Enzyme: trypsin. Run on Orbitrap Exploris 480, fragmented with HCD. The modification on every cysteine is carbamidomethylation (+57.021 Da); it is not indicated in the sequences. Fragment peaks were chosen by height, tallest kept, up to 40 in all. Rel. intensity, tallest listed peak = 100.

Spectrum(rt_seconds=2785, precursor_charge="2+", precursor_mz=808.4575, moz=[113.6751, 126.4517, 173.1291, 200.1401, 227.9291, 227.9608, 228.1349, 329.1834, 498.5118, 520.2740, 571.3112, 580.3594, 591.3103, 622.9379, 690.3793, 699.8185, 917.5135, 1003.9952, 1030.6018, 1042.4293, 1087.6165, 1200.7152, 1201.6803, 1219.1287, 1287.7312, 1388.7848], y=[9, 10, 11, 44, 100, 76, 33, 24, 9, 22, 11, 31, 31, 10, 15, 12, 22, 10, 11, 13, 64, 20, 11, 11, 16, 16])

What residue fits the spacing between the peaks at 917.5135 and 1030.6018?
The residue matching the gap of 113.0883 is leucine or isoleucine (L/I), residue mass 113.0841.

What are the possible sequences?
{"NLTSLGLNLVASGGTAK": 0.99}

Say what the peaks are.
a2+ (200.1401) | b2+ (228.1349) | b3+ (329.1834) | y6+ (520.2740) | y7+ (591.3103) | y8+ (690.3793) | y10+ (917.5135) | y11+ (1030.6018) | y12+ (1087.6165) | y13+ (1200.7152) | y14+ (1287.7312) | y15+ (1388.7848)